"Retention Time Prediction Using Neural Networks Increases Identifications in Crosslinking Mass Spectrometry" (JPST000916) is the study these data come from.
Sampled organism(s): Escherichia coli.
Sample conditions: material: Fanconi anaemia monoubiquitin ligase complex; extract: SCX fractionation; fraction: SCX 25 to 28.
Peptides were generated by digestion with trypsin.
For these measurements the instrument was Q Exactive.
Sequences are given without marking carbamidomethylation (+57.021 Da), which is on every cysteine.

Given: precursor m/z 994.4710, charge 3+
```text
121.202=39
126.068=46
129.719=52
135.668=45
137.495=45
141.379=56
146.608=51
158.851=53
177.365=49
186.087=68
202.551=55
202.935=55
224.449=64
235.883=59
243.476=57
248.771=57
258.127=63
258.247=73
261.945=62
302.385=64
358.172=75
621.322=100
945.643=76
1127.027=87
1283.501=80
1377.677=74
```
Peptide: NAATTAQAGGVQVSTM(+15.99)THTM(+15.99)QEIATSSQK
Certainty: 0.60
Also possible: -
Measured neutral mass: 2980.391 Da
Peak assignments: y6 (621.32), y21^2+ (1127.03), b4 (358.17), b2 (186.09)